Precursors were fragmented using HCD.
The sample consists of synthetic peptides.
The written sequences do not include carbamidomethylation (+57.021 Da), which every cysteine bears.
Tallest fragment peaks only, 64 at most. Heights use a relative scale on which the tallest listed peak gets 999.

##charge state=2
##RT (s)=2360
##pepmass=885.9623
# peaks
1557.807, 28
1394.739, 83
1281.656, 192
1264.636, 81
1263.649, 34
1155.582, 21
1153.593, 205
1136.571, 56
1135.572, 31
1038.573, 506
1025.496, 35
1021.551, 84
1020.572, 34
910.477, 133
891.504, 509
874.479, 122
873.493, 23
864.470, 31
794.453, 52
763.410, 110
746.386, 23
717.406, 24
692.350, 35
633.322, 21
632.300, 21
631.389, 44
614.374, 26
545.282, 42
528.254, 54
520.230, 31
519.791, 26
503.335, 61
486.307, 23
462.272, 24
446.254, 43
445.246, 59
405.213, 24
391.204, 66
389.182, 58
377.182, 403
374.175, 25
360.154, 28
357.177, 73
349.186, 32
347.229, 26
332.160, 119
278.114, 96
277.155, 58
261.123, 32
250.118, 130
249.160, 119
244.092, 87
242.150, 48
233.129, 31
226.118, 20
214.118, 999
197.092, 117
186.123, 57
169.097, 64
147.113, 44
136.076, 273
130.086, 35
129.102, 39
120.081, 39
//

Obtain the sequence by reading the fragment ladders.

With m/z 885.9623 and charge 2+, the precursor has a neutral mass of 1769.910 Da.

y ions in order from the C-terminus, measured from water plus a proton (19.018):
y1 147.113: +128.095 = K
y3 347.229: +200.116 = tentatively L/I + S, or T + V, order unknown
y4 503.335: +156.106 = R
y5 631.389: +128.054 = Q
y6 794.453: +163.064 = Y
y7 891.504: +97.051 = P
y8 1038.573: +147.069 = F
y9 1153.593: +115.020 = D
y10 1281.656: +128.063 = Q
y11 1394.739: +113.083 = L/I
y12 1557.807: +163.068 = Y
Remaining mass between the last y ion and MH+: 213.11 = tentatively G + R, or N + V, order unknown

b ladder as read from the N-terminus, with a proton (1.007) as the base:
b2 214.118: +213.111 = tentatively G + R, or N + V, order unknown
b3 377.182: +163.064 = Y

These steps get as far as [213.111]YLQDFPYQR[200.116]K, leaving the gaps open. L is written for L/I.

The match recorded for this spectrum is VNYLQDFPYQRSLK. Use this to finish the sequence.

213.111 = VN (calculated 213.111)
200.116 = SL (calculated 200.116)
Calculated mass 1769.910 Da; observed 1769.910 Da.

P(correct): 99%
Assigned peaks: 120.08 is imm. F, 129.10 is y1-H2O+, 130.09 is y1-NH3+, 136.08 is imm. Y, 147.11 is y1+, 186.12 is a2+, 197.09 is b2-NH3+, 214.12 is b2+, 233.13 is internal-PY-CO, 242.15 is internal-LQ, 244.09 is internal-QD, 249.16 is internal-YL-CO, 250.12 is internal-NY-CO, 261.12 is internal-PY, 277.16 is internal-YL, 278.11 is internal-NY, 347.23 is y3+, 349.19 is a3+, 357.18 is internal-LQD, 360.15 is b3-NH3+, 377.18 is b3+, 389.18 is internal-PYQ, 405.21 is internal-YLQ, 446.25 is y7++, 486.31 is y4-NH3+, 503.34 is y4+, 519.79 is y8++, 545.28 is internal-PYQR, 631.39 is y5+, 794.45 is y6+, 873.49 is y7-H2O+, 874.48 is y7-NH3+, 891.50 is y7+, 1020.57 is y8-H2O+, 1021.55 is y8-NH3+, 1038.57 is y8+, 1136.57 is y9-NH3+, 1153.59 is y9+, 1263.65 is y10-H2O+, 1264.64 is y10-NH3+, 1281.66 is y10+, 1394.74 is y11+, 1557.81 is y12+